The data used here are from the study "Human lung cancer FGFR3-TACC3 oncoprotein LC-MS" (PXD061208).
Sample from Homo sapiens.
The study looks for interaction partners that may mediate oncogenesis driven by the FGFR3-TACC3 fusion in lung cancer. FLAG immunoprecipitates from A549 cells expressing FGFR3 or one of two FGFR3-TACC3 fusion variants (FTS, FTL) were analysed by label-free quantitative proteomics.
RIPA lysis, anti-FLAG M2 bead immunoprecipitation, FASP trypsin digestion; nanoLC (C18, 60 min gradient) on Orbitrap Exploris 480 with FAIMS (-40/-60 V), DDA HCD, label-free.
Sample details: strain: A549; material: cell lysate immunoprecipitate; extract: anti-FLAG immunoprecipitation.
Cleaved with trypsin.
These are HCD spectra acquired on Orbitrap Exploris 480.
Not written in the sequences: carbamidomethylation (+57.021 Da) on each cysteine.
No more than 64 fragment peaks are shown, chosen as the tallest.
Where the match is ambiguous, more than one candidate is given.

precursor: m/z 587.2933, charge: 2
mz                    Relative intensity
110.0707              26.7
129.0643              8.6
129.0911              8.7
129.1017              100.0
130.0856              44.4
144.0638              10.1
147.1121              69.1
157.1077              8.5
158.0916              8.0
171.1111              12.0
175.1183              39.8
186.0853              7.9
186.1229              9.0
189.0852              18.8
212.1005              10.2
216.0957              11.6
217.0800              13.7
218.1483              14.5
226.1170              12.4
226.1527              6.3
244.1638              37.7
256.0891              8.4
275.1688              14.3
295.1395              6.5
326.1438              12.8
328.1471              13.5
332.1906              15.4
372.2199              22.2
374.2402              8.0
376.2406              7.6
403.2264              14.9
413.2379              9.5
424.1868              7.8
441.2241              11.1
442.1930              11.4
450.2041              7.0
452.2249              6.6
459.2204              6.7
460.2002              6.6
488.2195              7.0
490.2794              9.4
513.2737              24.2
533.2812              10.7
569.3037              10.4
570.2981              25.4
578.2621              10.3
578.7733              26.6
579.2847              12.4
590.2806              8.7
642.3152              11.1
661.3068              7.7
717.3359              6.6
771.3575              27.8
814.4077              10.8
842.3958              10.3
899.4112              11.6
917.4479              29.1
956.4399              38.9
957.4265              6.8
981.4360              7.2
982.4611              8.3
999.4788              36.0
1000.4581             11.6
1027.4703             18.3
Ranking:
* RQLDEEAGGAK 99%
Modified residues: none
Molecular formula: C47H80N16O19
Calculated mass: 1172.5786 Da
Mass error: -5.5 ppm
Explained intensity: 48%
From protein: Disks large homolog 5 (DLG5, Q8TDM6)
Organism: Homo sapiens
Precursor neutral mass: 1172.572 Da
Order not shown by the fragments: R1-D4
Annotated peaks:
129.1017 y1-H2O
130.0856 y1-NH3
147.1121 y1
186.0853 internal AGG
218.1483 y2
275.1688 y3
332.1906 y4
403.2264 y5
513.2737 b4
578.7733 prec-NH3^2+
642.3152 b5
661.3068 y7
771.3575 b6
842.3958 b7
899.4112 b8
956.4399 b9
999.4788 a10
1000.4581 y10-NH3
1027.4703 b10